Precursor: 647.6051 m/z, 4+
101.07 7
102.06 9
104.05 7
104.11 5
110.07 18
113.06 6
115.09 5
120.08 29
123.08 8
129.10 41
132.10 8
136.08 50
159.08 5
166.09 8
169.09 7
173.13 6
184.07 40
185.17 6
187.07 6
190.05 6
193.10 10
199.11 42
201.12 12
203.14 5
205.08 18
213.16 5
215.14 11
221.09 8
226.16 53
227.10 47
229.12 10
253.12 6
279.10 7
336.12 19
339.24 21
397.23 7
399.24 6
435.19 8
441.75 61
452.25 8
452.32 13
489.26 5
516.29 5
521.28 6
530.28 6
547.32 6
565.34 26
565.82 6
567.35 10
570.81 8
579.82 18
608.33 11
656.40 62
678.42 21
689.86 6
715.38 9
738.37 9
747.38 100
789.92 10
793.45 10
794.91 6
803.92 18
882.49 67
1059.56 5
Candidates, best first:
1. ELRKGM[Oxidation]NTLVGYDLVPEPKIIDA (good)
Mods: oxidation on M6; Calculated monoisotopic mass: 2586.3727 Da; Precursor mass error: +7.2 ppm; From protein: Cytochrome c oxidase subunit 5A, mitochondrial (Cox5a, P12787)
What each peak is: 747.38 is b13++, 882.49 is y8, 656.40 is y6, 441.75 is y8++, 226.16 is internal PK, 136.08 is immonium Y, 227.10 is internal PE, 199.11 is internal PE-CO, 565.34 is internal PEPKI, 339.24 is internal PKI, 678.42 is internal PEPKII, 336.12 is internal GYD, 579.82 is b10++, 803.92 is b14++, 205.08 is y2, 452.32 is internal PKII, 201.12 is internal DL-CO, 215.14 is a2, 608.33 is b11++, 567.35 is internal PKIID, 193.10 is internal GY-CO, 229.12 is internal DL, 738.37 is b13-H2O++, 102.06 is a1, 715.38 is y13++, 221.09 is internal GY, 435.19 is internal VGYD, 452.25 is internal PEPK, 570.81 is b10-H2O++, 104.05 is immonium M, 279.10 is internal YD, 521.28 is b9-H2O++, 794.91 is b14-H2O++, 530.28 is b9++, 187.07 is y2-H2O, 399.24 is b3, 689.86 is b12++, 185.17 is internal LV-CO, 1059.56 is b9, 489.26 is internal RKGM[Oxidation], 213.16 is internal LV

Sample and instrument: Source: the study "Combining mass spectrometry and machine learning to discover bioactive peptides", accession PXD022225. The biological source of the sample is Mus musculus. There was no protease digestion in this experiment. Peptide fragmentation: HCD.